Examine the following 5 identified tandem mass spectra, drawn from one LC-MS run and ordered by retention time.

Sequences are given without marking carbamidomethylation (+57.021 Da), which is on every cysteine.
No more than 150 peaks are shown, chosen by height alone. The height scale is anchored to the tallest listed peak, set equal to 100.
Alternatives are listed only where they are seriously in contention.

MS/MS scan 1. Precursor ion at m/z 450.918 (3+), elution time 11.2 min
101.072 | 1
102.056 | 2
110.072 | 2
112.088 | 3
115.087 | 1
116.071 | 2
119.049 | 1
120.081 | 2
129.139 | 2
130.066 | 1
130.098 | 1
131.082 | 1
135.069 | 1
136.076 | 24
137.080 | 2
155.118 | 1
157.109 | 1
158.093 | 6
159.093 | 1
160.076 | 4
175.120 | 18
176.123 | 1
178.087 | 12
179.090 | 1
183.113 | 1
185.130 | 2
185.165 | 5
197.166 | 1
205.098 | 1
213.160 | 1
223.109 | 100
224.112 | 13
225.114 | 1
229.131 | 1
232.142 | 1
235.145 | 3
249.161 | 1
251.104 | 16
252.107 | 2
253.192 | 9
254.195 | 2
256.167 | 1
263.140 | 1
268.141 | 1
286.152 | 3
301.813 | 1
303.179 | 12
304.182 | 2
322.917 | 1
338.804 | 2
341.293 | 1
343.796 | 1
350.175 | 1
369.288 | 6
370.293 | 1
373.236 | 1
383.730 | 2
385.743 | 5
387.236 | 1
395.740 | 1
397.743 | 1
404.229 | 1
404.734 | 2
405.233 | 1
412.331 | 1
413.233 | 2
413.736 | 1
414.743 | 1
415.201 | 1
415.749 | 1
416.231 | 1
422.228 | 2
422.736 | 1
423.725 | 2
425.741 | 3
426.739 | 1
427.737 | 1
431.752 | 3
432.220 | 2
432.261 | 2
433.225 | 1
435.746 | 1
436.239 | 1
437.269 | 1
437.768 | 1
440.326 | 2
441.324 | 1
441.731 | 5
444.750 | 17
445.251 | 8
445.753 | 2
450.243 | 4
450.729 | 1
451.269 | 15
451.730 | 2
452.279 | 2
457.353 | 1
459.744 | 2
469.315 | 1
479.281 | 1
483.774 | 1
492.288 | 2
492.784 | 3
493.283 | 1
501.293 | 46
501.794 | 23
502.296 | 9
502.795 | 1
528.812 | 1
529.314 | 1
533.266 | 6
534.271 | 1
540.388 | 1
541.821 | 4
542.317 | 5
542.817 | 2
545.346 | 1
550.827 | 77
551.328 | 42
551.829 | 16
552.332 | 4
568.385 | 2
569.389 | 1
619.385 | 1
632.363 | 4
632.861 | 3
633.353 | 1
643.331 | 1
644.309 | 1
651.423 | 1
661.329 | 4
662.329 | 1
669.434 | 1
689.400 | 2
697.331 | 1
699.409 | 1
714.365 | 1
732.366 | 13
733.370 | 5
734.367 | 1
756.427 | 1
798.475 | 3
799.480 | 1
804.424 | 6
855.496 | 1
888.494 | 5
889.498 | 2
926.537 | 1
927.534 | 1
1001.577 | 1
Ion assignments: 175.120 y1 +R, 303.179 y3 +GA, 432.220 y4 +E, 533.266 y5 +T, 661.329 y6 +Q, 732.366 y7 +A, 888.494 y8 +K(me2), 444.750 y8++, 1001.577 y9 +L, 501.293 y9++, 550.827 y10++ +V, 632.363 y11++ +Y, 251.104 b2 +SY, 350.175 b3 +V, 619.385 b5 +LK(me2), 157.109 y1-H2O, 158.093 y1-NH3, 229.131 y2-NH3, 286.152 y3-NH3, 435.746 y8-H2O++, 436.239 y8-NH3++, 492.288 y9-H2O++, 492.784 y9-NH3++, 541.821 y10-H2O++, 542.317 y10-NH3++, 223.109 a2, 185.165 int. VL-CO, 213.160 int. VL, 235.145 int. YV-CO, 263.140 int. YV, 369.288 int. VLK(me2), 440.326 int. VLK(me2)A, 469.315 int. LK(me2)AQ, 101.072 imm Q, 102.056 imm E, 112.088 imm R-NH3, 136.076 imm Y, 137.080 imm Y M+1, 176.123 y1 M+1, 224.112 a2 M+1, 225.114 a2 M+2, 252.107 b2 M+1, 304.182 y3 M+1, 370.293 int. VLK(me2) M+1, 433.225 y4 M+1, 445.251 y8++ M+1, 445.753 y8++ M+2, 493.283 y9-NH3++ M+1, 501.794 y9++ M+1, 502.296 y9++ M+2, 502.795 y9++ M+3, 534.271 y5 M+1, 542.817 y10-NH3++ M+1, 551.328 y10++ M+1, 551.829 y10++ M+2, 552.332 y10++ M+3, 632.861 y11++ M+1, 662.329 y6 M+1, 733.370 y7 M+1, 734.367 y7 M+2, 889.498 y8 M+1
Best candidate: SYVLK(me2)AQTEGAR
How sure: 0.90
Close rivals: -
Intensity explained: 77%; Cleavages seen: 10 of 11; Neutral mass: 1349.732 Da

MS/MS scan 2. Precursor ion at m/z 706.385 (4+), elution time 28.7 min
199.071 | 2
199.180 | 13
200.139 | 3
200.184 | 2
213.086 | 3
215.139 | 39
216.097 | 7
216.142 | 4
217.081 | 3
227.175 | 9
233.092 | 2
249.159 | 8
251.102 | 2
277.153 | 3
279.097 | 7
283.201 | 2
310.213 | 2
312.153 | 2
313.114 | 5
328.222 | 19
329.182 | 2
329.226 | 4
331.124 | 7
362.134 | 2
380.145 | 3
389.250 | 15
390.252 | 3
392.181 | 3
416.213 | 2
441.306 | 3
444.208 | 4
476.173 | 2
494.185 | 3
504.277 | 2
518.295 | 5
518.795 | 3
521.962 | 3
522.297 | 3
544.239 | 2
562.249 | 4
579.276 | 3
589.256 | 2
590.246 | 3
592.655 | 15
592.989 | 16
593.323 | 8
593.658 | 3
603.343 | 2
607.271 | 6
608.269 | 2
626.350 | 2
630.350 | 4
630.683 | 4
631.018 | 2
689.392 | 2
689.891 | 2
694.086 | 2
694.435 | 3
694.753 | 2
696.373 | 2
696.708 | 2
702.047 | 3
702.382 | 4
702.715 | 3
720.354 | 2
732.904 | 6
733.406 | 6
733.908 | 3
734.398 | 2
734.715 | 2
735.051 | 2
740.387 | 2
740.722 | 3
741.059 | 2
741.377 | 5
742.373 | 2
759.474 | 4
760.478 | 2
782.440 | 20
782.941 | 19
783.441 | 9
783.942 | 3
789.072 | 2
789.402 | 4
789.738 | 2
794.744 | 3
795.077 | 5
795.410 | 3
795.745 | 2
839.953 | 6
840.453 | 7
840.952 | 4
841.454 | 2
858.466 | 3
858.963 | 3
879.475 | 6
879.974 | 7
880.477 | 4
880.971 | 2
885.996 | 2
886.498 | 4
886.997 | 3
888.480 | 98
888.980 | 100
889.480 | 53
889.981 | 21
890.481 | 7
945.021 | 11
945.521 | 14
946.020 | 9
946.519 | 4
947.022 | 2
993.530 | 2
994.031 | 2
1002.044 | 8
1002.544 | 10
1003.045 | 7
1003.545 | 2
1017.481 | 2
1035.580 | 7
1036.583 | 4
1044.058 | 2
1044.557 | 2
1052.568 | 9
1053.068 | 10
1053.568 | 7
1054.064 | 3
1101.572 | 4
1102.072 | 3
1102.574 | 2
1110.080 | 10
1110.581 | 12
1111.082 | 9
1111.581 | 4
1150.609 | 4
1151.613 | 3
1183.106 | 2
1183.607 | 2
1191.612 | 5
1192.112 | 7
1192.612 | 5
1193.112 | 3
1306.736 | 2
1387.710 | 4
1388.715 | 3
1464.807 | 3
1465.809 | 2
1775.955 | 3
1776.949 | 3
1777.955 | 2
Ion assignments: 389.250 y3 +LTR, 504.277 y4 +D, 603.343 y5 +V, 759.474 y6 +K(me2), 1035.580 y8 +FE, 518.295 y8++, 1150.609 y9 +D, 1306.736 y10 +K(me2), 689.392 y11++ +A, 1464.807 y12 +S, 732.904 y12++, 782.440 y13++ +V, 521.962 y13+++, 839.953 y14++ +D, 1775.955 y15 +P, 888.480 y15++, 592.655 y15+++, 945.021 y16++ +L, 630.350 y16+++, 1002.044 y17++ +N, 1052.568 y18++ +T, 702.047 y18+++, 1110.080 y19++ +D, 740.387 y19+++, 1191.612 y20++ +Y, 794.744 y20+++, 215.139 b2 +TI, 328.222 b3 +I, 441.306 b4 +L, 879.475 y15-H2O++, 879.974 y15-NH3++, 993.530 y17-NH3++, 1044.058 y18-NH3++, 1183.106 y20-NH3++, 310.213 b3-H2O, 199.071 int. DT-H2O, 199.180 int. II-CO, 213.086 int. PD, 216.097 int. TN, 217.081 int. DT, 227.175 int. II, 249.159 int. LY-CO, 251.102 int. YD-CO, 277.153 int. LY, 279.097 int. YD, 312.153 int. PDV, 313.114 int. DTN-H2O, 329.182 int. TNL, 331.124 int. DTN, 362.134 int. YDT-H2O, 380.145 int. YDT, 392.181 int. LYD, 444.208 int. DTNL, 494.185 int. YDTN, 626.350 int. PDVSAK(me2), 200.184 int. II-CO M+1, 216.142 b2 M+1, 329.226 b3 M+1, 390.252 y3 M+1, 518.795 y8++ M+1, 522.297 y13+++ M+1, 592.989 y15+++ M+1, 593.323 y15+++ M+2, 593.658 y15+++ M+3, 630.683 y16+++ M+1, 631.018 y16+++ M+2, 689.891 y11++ M+1, 702.382 y18+++ M+1, 702.715 y18+++ M+2, 733.406 y12++ M+1, 733.908 y12++ M+2, 740.722 y19+++ M+1, 741.059 y19+++ M+2, 760.478 y6 M+1, 782.941 y13++ M+1, 783.441 y13++ M+2, 783.942 y13++ M+3, 795.077 y20+++ M+1, 795.410 y20+++ M+2, 795.745 y20+++ M+3, 840.453 y14++ M+1, 840.952 y14++ M+2, 841.454 y14++ M+3, 880.477 y15-NH3++ M+1, 880.971 y15-NH3++ M+2, 888.980 y15++ M+1, 889.480 y15++ M+2, 889.981 y15++ M+3, 945.521 y16++ M+1, 946.020 y16++ M+2, 946.519 y16++ M+3, 994.031 y17-NH3++ M+1, 1002.544 y17++ M+1, 1003.045 y17++ M+2, 1003.545 y17++ M+3, 1036.583 y8 M+1, 1044.557 y18-NH3++ M+1, 1053.068 y18++ M+1, 1053.568 y18++ M+2, 1054.064 y18++ M+3, 1110.581 y19++ M+1, 1111.082 y19++ M+2, 1111.581 y19++ M+3, 1151.613 y9 M+1, 1183.607 y20-NH3++ M+1, 1192.112 y20++ M+1, 1192.612 y20++ M+2, 1193.112 y20++ M+3, 1465.809 y12 M+1, 1776.949 y15 M+1, 1777.955 y15 M+2
Best candidate: TIILYDTNLPDVSAK(me2)DFEK(me2)VDLTR
How sure: 0.90
Close rivals: -
Intensity explained: 89%; Cleavages seen: 19 of 23; Neutral mass: 2821.511 Da

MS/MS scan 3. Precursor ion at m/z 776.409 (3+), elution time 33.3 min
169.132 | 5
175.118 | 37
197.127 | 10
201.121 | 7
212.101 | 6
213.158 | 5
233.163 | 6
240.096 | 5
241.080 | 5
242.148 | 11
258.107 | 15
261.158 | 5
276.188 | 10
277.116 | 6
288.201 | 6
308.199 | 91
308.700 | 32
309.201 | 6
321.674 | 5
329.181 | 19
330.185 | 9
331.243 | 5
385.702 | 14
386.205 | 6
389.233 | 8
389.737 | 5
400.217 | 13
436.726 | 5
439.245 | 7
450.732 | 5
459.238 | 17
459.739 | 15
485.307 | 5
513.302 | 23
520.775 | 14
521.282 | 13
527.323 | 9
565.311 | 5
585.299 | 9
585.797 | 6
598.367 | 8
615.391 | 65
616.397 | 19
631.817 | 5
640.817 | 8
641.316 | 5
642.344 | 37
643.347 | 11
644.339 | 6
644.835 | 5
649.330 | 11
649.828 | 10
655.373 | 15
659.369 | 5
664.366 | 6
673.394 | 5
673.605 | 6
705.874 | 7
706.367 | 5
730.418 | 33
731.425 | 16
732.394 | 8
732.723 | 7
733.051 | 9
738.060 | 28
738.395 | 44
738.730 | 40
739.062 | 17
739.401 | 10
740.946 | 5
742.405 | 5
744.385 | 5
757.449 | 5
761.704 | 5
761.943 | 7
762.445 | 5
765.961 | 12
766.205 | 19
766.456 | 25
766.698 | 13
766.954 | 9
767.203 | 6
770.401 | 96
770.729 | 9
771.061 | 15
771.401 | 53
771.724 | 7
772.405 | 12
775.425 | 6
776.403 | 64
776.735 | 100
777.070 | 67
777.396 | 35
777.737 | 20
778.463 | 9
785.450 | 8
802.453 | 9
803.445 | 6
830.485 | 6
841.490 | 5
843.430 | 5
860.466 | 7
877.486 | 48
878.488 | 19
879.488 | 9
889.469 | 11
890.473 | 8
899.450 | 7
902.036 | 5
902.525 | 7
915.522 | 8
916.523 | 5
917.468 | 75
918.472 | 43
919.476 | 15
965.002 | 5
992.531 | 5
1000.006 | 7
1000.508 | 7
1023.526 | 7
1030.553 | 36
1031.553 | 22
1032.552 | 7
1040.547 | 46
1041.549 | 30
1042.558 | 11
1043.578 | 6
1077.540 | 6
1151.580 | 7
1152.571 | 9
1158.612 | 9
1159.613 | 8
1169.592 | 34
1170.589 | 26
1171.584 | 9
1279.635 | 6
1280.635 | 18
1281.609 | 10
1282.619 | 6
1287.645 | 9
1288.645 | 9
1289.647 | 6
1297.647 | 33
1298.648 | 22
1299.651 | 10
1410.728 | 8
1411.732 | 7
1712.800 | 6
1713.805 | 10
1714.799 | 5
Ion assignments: 175.118 y1 +R, 331.243 y2 +K(me2), 615.391 y5 +GNL, 308.199 y5++, 730.418 y6 +D, 877.486 y7 +F, 439.245 y7++, 1040.547 y8 +Y, 520.775 y8++, 1169.592 y9 +E, 585.299 y9++, 1297.647 y10 +Q, 649.330 y10++, 1410.728 y11 +L, 705.874 y11++, 843.430 y13++ +QF, 1000.006 y16++ +ALE, 738.060 y18+++ +GK(me2), 329.181 b3 +DGK(me2), 400.217 b4 +A, 513.302 b5 +L, 642.344 b6 +E, 321.674 b6++, 770.401 b7 +Q, 385.702 b7++, 917.468 b8 +F, 459.238 b8++, 1030.553 b9 +L, 1158.612 b10 +Q, 1287.645 b11 +E, 1712.800 b14 +YFD, 598.367 y5-NH3, 860.466 y7-NH3, 1023.526 y8-NH3, 1151.580 y9-H2O, 1152.571 y9-NH3, 1279.635 y10-H2O, 640.817 y10-NH3++, 899.450 b8-H2O, 485.307 a5, 742.405 a7, 889.469 a8, 776.403 prec+++, 233.163 int. FL-CO, 240.096 int. EQ-H2O, 242.148 int. LQ, 258.107 int. EQ, 261.158 int. FL, 308.700 y5++ M+1, 309.201 y5++ M+2, 330.185 b3 M+1, 386.205 b7++ M+1, 459.739 b8++ M+1, 521.282 y8++ M+1, 585.797 y9++ M+1, 616.397 y5 M+1, 641.316 y10-NH3++ M+1, 643.347 b6 M+1, 649.828 y10++ M+1, 731.425 y6 M+1, 738.395 y18+++ M+1, 738.730 y18+++ M+2, 739.062 y18+++ M+3, 771.401 b7 M+1, 772.405 b7 M+2, 776.735 prec+++ M+1, 777.070 prec+++ M+2, 878.488 y7 M+1, 879.488 y7 M+2, 890.473 a8 M+1, 918.472 b8 M+1, 919.476 b8 M+2, 1000.508 y16++ M+1, 1031.553 b9 M+1, 1032.552 b9 M+2, 1041.549 y8 M+1, 1042.558 y8 M+2, 1159.613 b10 M+1, 1170.589 y9 M+1, 1171.584 y9 M+2, 1288.645 b11 M+1, 1289.647 b11 M+2, 1298.648 y10 M+1, 1299.651 y10 M+2, 1411.732 y11 M+1, 1713.805 b14 M+1, 1714.799 b14 M+2
Best candidate: DGK(me2)ALEQFLQEYFDGNLK(me2)R
How sure: 0.85
Close rivals: -
Intensity explained: 78%; Cleavages seen: 15 of 18; Neutral mass: 2326.205 Da

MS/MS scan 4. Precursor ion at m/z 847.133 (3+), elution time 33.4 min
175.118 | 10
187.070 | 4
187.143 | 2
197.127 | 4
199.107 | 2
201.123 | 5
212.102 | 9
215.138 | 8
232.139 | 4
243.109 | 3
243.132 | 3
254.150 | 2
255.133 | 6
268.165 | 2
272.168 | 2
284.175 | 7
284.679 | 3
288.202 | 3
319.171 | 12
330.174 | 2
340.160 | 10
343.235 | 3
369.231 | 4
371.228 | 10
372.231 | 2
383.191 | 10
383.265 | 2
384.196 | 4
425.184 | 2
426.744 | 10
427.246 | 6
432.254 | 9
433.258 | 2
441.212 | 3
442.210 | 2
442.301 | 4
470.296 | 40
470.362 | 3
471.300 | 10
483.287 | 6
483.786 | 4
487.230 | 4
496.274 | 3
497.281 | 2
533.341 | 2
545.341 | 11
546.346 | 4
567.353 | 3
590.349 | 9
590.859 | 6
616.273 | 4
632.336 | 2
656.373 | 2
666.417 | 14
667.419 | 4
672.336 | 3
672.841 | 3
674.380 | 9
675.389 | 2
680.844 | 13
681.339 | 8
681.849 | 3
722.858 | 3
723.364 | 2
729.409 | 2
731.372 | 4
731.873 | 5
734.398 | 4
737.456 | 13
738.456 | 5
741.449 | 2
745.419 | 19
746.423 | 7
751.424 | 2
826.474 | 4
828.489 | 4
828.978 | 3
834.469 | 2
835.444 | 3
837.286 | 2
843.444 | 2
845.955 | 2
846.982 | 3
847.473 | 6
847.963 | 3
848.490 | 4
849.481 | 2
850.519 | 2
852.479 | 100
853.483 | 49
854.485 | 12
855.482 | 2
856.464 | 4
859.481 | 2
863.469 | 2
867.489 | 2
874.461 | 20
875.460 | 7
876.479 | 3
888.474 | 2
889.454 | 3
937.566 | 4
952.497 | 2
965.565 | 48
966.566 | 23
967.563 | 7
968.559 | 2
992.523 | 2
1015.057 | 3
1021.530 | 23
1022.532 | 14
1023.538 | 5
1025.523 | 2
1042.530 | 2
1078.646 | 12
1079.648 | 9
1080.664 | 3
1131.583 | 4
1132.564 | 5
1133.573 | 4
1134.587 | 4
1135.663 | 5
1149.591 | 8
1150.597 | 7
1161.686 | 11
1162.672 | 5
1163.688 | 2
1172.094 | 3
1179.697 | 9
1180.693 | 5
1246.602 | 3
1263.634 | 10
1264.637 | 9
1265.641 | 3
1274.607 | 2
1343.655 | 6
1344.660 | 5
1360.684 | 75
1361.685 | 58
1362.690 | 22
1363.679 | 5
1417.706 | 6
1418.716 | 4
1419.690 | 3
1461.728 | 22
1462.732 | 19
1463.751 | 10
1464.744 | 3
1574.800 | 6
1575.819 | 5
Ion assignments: 175.118 y1 +R, 232.139 y2 +G, 319.171 y3 +S, 432.254 y4 +L, 545.341 y5 +L, 674.380 y6 +E, 745.419 y7 +A, 874.461 y8 +E, 1021.530 y9 +F, 1149.591 y10 +Q, 1263.634 y11 +N, 1360.684 y12 +P, 680.844 y12++, 1461.728 y13 +T, 731.372 y13++, 1574.800 y14 +I, 371.228 b3 +DK(me2)V, 470.296 b4 +V, 567.353 b5 +P, 284.175 b5++, 666.417 b6 +V, 737.456 b7 +A, 369.231 b7++, 852.479 b8 +D, 426.744 b8++, 965.565 b9 +I, 483.287 b9++, 1078.646 b10 +I, 1179.697 b11 +T, 590.349 b11++, 656.373 y6-H2O, 1131.583 y10-H2O, 1132.564 y10-NH3, 1246.602 y11-NH3, 1343.655 y12-NH3, 672.336 y12-NH3++, 722.858 y13-NH3++, 254.150 b2-H2O, 255.133 b2-NH3, 834.469 b8-H2O, 835.444 b8-NH3, 1161.686 b11-H2O, 1162.672 b11-NH3, 343.235 a3, 442.301 a4, 937.566 a9, 187.070 int. AD, 187.143 int. IT-CO, 197.127 int. VP, 199.107 int. TP, 201.123 int. LS, 212.102 int. PN, 215.138 int. IT, 243.109 int. NQ, 243.132 int. EL, 268.165 int. PVA, 340.160 int. PNQ, 383.191 int. PVAD, 487.230 int. PNQF, 496.274 int. PVADI, 616.273 int. PNQFE, 284.679 b5++ M+1, 372.231 b3 M+1, 384.196 int. PVAD M+1, 427.246 b8++ M+1, 433.258 y4 M+1, 471.300 b4 M+1, 483.786 b9++ M+1, 497.281 int. PVADI M+1, 546.346 y5 M+1, 667.419 b6 M+1, 672.841 y12-NH3++ M+1, 675.389 y6 M+1, 723.364 y13-NH3++ M+1, 731.873 y13++ M+1, 738.456 b7 M+1, 746.423 y7 M+1, 853.483 b8 M+1, 854.485 b8 M+2, 855.482 b8 M+3, 875.460 y8 M+1, 966.566 b9 M+1, 967.563 b9 M+2, 968.559 b9 M+3, 1022.532 y9 M+1, 1023.538 y9 M+2, 1079.648 b10 M+1, 1133.573 y10-NH3 M+1, 1150.597 y10 M+1, 1180.693 b11 M+1, 1264.637 y11 M+1, 1265.641 y11 M+2, 1344.660 y12-NH3 M+1, 1361.685 y12 M+1, 1362.690 y12 M+2, 1462.732 y13 M+1
Best candidate: DK(me2)VVPVADIITPNQFEAELLSGR
How sure: 0.90
Close rivals: -
Intensity explained: 85%; Cleavages seen: 20 of 22; Neutral mass: 2538.377 Da

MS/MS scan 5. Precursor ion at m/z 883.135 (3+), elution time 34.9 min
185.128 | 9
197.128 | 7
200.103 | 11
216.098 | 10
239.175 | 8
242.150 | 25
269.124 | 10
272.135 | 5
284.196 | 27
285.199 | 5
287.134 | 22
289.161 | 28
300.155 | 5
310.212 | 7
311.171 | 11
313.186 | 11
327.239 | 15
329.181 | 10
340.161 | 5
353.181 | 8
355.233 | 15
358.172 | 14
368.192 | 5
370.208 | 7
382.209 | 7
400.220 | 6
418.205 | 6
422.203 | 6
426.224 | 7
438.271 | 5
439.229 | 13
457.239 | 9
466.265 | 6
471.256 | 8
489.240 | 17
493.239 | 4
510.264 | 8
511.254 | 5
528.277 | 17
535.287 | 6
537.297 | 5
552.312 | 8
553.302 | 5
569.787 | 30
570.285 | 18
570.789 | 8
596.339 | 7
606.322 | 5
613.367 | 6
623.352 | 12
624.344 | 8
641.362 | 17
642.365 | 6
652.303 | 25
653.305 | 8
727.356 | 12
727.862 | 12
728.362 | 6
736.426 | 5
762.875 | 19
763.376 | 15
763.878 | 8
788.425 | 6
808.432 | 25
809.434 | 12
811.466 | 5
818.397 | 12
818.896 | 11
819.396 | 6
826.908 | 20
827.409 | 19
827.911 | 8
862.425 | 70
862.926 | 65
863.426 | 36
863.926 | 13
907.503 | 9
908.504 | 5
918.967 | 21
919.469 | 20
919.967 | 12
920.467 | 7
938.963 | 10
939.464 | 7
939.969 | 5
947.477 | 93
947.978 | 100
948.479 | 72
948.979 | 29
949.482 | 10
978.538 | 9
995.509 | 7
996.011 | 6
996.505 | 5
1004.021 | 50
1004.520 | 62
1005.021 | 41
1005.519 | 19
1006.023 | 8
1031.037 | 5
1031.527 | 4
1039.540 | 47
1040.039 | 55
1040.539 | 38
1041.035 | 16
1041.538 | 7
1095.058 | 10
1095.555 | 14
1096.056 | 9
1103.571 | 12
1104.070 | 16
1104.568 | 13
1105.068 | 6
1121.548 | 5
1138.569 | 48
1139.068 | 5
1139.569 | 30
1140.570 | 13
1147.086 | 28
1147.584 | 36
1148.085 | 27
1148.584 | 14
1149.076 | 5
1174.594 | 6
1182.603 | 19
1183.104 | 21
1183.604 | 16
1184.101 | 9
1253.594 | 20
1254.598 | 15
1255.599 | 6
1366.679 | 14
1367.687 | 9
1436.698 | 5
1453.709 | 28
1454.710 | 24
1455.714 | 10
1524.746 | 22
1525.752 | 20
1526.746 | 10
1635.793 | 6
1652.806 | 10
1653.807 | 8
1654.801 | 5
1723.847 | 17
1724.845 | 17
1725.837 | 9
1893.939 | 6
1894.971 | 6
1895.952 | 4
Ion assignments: 289.161 y2 +NR, 418.205 y3 +E, 489.240 y4 +A, 652.303 y5 +Y, 808.432 y6 +K(me2), 907.503 y7 +V, 978.538 y8 +A, 1138.569 y9 +C, 569.787 y9++, 1253.594 y10 +D, 1366.679 y11 +L, 1453.709 y12 +S, 727.356 y12++, 1524.746 y13 +A, 762.875 y13++, 1652.806 y14 +Q, 826.908 y14++, 1723.847 y15 +A, 862.425 y15++, 918.967 y16++ +I, 1893.939 y17 +G, 947.477 y17++, 1004.021 y18++ +L, 1039.540 y19++ +A, 1103.571 y20++ +Q, 1147.086 y21++ +S, 1182.603 y22++ +A, 284.196 b3 +IGI, 355.233 b4 +A, 641.362 b7 +SQA, 811.466 b9 +LG, 272.135 y2-NH3, 1121.548 y9-NH3, 1635.793 y14-NH3, 818.397 y14-NH3++, 938.963 y17-NH3++, 995.509 y18-NH3++, 1095.058 y20-NH3++, 552.312 b6-H2O, 553.302 b6-NH3, 623.352 b7-H2O, 327.239 a4, 613.367 a7, 185.128 int. IA, 200.103 int. QA, 216.098 int. SQ, 242.150 int. GIA, 269.124 int. ASQ-H2O, 287.134 int. ASQ, 313.186 int. QAL, 329.181 int. GIAS, 358.172 int. ASQA, 370.208 int. QALG, 400.220 int. IASQ, 285.199 b3 M+1, 570.285 y9++ M+1, 570.789 y9++ M+2, 642.365 b7 M+1, 653.305 y5 M+1, 727.862 y12++ M+1, 728.362 y12++ M+2, 763.376 y13++ M+1, 763.878 y13++ M+2, 809.434 y6 M+1, 818.896 y14-NH3++ M+1, 819.396 y14-NH3++ M+2, 827.409 y14++ M+1, 827.911 y14++ M+2, 862.926 y15++ M+1, 863.426 y15++ M+2, 863.926 y15++ M+3, 908.504 y7 M+1, 919.469 y16++ M+1, 919.967 y16++ M+2, 920.467 y16++ M+3, 939.464 y17-NH3++ M+1, 939.969 y17-NH3++ M+2, 947.978 y17++ M+1, 948.479 y17++ M+2, 948.979 y17++ M+3, 996.011 y18-NH3++ M+1, 996.505 y18-NH3++ M+2, 1004.520 y18++ M+1, 1005.021 y18++ M+2, 1005.519 y18++ M+3, 1040.039 y19++ M+1, 1040.539 y19++ M+2, 1041.035 y19++ M+3, 1095.555 y20-NH3++ M+1, 1096.056 y20-NH3++ M+2, 1104.070 y20++ M+1, 1104.568 y20++ M+2, 1105.068 y20++ M+3, 1139.569 y9 M+1, 1140.570 y9 M+2, 1147.584 y21++ M+1, 1148.085 y21++ M+2, 1148.584 y21++ M+3, 1183.104 y22++ M+1, 1183.604 y22++ M+2, 1184.101 y22++ M+3, 1254.598 y10 M+1, 1255.599 y10 M+2, 1367.687 y11 M+1, 1454.710 y12 M+1, 1455.714 y12 M+2, 1525.752 y13 M+1, 1526.746 y13 M+2, 1653.807 y14 M+1, 1654.801 y14 M+2, 1724.845 y15 M+1, 1725.837 y15 M+2
Best candidate: IGIASQALGIAQASLDCAVK(me2)YAENR
How sure: 0.90
Close rivals: -
Intensity explained: 89%; Cleavages seen: 21 of 24; Neutral mass: 2646.383 Da

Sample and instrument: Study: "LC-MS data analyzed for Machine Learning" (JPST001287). Sample organism: Mus musculus. Method study using machine learning to classify true peptide chromatographic peaks versus noise in LC-MS/MS data. Tryptic digests of a single mouse liver were analysed unlabelled for algorithm training and evaluation, and as a 1:1 mixture of light and heavy dimethyl-labelled peptides for a quantitative test. Proteolytic enzyme: trypsin. MS instrument: Q Exactive.